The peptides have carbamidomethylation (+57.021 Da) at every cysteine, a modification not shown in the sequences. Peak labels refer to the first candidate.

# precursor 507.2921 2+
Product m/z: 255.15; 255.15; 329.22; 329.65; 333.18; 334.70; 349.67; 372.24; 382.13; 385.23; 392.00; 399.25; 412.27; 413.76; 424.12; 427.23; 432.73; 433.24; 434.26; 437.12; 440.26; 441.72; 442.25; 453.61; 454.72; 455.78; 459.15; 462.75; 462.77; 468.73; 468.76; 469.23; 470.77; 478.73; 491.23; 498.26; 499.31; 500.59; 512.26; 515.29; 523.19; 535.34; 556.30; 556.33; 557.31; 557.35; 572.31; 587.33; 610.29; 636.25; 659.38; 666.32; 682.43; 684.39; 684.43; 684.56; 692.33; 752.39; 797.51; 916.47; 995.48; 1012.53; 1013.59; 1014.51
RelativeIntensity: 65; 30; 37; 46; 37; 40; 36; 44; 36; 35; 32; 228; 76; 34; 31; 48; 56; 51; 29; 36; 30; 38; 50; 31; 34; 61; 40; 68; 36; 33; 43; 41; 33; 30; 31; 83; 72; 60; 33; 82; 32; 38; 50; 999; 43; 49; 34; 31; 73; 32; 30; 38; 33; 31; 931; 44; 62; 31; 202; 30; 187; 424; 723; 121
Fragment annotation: 255.15 y2-17, 399.25 y8^2, 440.26 b4-18, 498.26 b5-17, 499.31 y5, 515.29 b5, 556.33 y6, 572.31 b6, 684.43 y7, 797.51 y8, 1013.59 prec
Call: SEIKGGAVPR, secure, 99%
Elemental formula: C43H76N14O14 | Monoisotopic mass: 1012.5665 Da | Mass error: +3.1 ppm | Bond coverage: 5 of 9

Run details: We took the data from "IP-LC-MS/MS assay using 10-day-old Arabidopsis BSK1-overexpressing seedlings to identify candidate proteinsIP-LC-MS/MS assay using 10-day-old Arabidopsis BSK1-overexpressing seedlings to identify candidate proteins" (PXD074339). Derived from Arabidopsis thaliana. Sample details: material: seedlings; time: 10 days; extract: anti-GFP immunoprecipitation. Proteolysis was carried out with trypsin. MS/MS on timsTOF Pro, fragmentation by CID.